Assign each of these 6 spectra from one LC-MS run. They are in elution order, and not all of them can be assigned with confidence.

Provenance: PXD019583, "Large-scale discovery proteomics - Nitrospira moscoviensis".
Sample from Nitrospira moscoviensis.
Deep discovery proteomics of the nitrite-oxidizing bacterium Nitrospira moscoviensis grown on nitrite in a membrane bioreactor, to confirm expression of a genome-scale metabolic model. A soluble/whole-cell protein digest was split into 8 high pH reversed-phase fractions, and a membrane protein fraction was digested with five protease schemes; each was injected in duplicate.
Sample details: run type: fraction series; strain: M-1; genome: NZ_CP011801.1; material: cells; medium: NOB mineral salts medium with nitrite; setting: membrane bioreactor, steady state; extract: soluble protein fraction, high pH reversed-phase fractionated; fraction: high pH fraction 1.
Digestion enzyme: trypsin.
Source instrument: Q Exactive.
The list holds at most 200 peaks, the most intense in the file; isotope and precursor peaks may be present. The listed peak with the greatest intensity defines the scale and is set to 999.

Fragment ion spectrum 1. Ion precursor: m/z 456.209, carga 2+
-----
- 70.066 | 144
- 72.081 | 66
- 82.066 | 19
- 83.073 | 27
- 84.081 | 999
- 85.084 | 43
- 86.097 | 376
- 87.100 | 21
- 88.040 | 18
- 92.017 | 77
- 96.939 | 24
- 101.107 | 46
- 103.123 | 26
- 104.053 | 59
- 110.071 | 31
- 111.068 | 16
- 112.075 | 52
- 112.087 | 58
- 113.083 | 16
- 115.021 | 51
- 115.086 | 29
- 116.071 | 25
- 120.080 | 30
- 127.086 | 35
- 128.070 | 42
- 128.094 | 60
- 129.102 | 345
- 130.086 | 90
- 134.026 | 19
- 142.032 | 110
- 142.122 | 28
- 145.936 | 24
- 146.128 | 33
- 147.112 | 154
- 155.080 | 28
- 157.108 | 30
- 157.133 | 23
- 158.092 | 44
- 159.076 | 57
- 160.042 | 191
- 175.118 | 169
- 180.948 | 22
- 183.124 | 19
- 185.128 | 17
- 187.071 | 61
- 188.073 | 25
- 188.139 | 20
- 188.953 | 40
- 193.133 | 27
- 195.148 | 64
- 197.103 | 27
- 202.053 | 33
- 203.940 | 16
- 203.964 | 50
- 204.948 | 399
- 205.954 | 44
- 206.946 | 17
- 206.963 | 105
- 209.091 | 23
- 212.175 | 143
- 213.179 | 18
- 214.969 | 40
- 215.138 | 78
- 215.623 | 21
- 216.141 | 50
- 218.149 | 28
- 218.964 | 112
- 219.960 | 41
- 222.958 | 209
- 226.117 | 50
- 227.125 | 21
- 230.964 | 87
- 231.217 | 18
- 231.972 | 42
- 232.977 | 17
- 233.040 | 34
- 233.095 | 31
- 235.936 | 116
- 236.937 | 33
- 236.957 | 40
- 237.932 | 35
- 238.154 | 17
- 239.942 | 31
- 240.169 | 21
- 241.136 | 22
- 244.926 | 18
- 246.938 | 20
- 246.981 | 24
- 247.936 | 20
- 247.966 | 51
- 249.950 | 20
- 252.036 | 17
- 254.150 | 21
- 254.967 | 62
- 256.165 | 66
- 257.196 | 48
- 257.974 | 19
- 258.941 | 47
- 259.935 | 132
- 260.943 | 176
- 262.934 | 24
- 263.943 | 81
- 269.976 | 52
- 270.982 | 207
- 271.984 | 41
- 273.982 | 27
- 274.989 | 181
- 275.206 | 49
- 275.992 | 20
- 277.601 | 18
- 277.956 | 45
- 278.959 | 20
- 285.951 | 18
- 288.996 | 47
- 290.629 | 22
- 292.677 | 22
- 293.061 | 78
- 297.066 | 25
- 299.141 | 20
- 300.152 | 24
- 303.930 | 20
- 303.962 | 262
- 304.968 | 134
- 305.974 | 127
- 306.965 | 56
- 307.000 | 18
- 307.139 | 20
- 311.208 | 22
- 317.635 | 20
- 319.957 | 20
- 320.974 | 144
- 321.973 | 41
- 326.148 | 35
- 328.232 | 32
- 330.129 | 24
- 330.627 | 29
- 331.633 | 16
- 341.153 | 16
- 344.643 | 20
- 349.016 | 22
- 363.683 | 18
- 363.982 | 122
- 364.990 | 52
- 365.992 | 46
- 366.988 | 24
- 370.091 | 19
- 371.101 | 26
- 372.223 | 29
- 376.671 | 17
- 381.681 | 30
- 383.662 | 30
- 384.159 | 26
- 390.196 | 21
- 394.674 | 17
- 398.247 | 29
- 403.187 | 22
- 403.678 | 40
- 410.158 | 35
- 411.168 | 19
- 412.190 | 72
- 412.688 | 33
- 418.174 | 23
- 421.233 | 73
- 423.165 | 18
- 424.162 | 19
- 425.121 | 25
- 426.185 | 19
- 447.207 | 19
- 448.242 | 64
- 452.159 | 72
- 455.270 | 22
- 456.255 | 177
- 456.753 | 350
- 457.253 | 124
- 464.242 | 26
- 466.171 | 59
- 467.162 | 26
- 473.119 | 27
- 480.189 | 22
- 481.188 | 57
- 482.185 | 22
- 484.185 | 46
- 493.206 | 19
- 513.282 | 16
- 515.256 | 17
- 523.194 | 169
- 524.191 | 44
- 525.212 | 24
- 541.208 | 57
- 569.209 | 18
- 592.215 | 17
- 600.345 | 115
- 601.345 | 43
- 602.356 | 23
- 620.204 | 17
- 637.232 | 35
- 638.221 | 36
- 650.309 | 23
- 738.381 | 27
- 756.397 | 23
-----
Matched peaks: -
First choice: unidentified

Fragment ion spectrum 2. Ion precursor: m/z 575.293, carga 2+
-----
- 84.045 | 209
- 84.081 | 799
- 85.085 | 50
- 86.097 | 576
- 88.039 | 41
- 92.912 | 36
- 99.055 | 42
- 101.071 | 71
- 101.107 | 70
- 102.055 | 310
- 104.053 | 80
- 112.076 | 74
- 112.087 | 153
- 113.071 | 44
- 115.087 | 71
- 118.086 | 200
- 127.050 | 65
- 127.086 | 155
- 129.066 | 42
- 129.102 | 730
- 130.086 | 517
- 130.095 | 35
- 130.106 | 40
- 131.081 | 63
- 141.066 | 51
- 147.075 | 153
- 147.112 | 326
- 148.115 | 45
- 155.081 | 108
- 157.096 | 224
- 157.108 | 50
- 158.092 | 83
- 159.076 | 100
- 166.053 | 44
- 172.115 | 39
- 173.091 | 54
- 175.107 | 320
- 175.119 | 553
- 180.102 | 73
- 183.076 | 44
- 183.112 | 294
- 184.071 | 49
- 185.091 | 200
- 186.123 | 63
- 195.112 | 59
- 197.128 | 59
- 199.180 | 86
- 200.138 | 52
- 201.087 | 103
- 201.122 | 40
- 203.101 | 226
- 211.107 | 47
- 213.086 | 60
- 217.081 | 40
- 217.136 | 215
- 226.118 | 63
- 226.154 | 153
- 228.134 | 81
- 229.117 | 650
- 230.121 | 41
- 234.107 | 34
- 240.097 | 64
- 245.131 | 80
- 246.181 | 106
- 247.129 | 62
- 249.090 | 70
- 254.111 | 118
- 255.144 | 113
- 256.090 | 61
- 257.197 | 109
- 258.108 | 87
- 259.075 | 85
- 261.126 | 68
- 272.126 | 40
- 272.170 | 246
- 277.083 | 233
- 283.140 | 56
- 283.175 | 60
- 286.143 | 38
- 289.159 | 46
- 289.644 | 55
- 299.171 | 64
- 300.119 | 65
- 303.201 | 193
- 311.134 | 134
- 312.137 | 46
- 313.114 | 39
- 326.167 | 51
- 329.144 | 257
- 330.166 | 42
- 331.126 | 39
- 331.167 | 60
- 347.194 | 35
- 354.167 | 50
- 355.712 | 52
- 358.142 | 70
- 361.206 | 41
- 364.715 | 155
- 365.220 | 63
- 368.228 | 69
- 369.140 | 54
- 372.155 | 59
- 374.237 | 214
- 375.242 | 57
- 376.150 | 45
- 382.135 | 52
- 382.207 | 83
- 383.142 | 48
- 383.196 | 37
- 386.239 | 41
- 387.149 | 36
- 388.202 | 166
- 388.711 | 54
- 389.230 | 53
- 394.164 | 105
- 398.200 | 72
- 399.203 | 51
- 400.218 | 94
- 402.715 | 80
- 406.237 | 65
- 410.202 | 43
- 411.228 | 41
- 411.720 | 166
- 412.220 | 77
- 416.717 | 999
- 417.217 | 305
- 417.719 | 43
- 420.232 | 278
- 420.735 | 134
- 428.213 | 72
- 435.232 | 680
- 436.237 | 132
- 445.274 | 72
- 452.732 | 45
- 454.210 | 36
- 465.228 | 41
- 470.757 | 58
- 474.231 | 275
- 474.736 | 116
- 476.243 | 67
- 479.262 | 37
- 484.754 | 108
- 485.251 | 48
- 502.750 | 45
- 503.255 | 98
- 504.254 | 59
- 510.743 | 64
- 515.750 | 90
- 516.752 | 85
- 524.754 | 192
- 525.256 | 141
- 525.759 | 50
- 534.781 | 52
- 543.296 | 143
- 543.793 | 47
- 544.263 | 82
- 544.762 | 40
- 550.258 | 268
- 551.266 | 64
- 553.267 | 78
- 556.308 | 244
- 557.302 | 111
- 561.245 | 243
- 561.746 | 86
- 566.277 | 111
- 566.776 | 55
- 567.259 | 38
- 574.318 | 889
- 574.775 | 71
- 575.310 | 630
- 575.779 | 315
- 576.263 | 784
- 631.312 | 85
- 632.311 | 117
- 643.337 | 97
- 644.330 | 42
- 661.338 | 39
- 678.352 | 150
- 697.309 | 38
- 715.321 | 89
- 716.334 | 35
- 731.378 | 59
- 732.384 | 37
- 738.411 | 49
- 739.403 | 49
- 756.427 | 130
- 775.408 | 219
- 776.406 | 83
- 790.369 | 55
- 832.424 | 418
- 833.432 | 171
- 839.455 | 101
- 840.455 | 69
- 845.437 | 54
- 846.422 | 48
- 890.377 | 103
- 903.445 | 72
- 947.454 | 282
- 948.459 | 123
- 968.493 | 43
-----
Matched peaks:
ion	m/z
y1	118.086
y2	247.129
y3	394.164
b2	257.197
b3	386.239
b5	643.337
b6	756.427
b7	903.445
y2-H2O	229.117
y3-CH4SO	330.166
y3-H2O	376.150
b3-H2O	368.228
b6-H2O	738.411
b6-NH3	739.403
a1	101.107
parent-CH4SO^2	543.296
immonium E-H2O	84.045
immonium K-NH3	84.081
immonium L/I	86.097
immonium Q	101.071
immonium E	102.055
immonium M	104.053
immonium K-NH3+i	85.085
y2-H2O+i	230.121
parent-CH4SO^2+i	543.793
First choice: KKEQEIM[+15.9949]EV 75%; or anything else 25%
Likely also present: TTDGPKDYPR [z=2] - y1 175.119, b2 203.101, y2 272.170, y3 435.232, y4 550.258, y5 678.352, b7 715.321, y6 775.408, y8 947.454

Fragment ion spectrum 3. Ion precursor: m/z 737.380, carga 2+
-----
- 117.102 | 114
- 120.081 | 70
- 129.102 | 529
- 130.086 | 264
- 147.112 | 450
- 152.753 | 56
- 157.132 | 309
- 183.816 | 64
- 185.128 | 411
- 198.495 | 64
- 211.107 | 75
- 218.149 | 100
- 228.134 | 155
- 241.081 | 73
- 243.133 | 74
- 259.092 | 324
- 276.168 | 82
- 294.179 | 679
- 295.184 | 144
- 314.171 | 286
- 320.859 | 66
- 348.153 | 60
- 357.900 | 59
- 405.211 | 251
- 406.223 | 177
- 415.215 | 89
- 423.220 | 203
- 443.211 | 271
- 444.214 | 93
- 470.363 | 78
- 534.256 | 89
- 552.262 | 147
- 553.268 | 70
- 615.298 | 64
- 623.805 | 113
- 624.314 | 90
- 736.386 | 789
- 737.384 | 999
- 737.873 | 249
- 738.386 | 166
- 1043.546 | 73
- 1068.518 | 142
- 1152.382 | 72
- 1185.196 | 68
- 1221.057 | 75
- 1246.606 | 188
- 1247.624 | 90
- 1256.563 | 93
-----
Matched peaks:
ion	m/z
y1	147.112
y2	218.149
y4	406.223
y11	1246.606
y11^2	623.805
b2	228.134
b9	1068.518
y1-H2O	129.102
y1-NH3	130.086
y11-NH3^2	615.298
b2-NH3	211.107
First choice: VQPERELTDTSAK 65%; or anything else 35%

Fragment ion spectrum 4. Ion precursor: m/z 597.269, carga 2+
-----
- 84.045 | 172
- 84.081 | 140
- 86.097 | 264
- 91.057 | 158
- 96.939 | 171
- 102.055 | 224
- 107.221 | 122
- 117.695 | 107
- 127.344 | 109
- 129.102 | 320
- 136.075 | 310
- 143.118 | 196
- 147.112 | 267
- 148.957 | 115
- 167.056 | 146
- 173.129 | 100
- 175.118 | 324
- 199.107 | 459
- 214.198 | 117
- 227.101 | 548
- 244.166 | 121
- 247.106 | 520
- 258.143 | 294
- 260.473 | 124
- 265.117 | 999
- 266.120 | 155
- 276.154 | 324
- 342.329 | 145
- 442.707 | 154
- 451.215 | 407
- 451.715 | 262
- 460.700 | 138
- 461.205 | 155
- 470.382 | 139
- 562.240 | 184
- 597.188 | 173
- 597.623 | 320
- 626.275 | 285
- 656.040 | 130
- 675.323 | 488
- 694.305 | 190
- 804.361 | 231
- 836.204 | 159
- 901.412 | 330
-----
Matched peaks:
ion	m/z
y1	147.112
y2	276.154
y5	562.240
y6	675.323
y7	804.361
y8	901.412
y8^2	451.215
y1-H2O	129.102
y2-H2O	258.143
y8-NH3^2	442.707
a1	102.055
a2	265.117
PE-CO internal	199.107
PE internal	227.101
PELNGD internal	626.275
immonium K-NH3	84.081
immonium L/I	86.097
immonium Y	136.075
a2+i	266.120
y8^2+i	451.715
First choice: EYPELNGDEK 90%

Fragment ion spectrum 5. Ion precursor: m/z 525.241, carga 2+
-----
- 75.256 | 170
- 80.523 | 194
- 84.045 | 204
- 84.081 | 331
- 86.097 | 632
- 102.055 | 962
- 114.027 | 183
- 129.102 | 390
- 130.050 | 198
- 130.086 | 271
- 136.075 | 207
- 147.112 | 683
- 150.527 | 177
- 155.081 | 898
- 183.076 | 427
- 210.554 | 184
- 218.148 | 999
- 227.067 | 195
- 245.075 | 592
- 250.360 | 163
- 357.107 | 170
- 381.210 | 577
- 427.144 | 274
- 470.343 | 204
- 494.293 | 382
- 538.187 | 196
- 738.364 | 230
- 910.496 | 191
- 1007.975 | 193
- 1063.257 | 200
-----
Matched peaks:
ion	m/z
y1	147.112
y2	218.148
y3	381.210
y4	494.293
y6	738.364
b2	183.076
b4	427.144
y1-H2O	129.102
y1-NH3	130.086
a1	84.045
a2	155.081
ED-H2O internal	227.067
ED internal	245.075
immonium K-NH3	84.081
immonium L/I	86.097
immonium E	102.055
immonium Y	136.075
First choice: [-17.0265]-QAEDELYAK 99%

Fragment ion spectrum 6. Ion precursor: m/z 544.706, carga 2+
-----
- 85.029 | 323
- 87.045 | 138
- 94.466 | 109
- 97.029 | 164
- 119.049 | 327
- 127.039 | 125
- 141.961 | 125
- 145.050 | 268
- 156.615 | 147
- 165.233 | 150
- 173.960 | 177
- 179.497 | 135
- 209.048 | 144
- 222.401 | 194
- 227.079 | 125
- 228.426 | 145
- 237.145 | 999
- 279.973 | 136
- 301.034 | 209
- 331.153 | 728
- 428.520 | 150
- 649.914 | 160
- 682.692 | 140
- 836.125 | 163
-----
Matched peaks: -
First choice: none found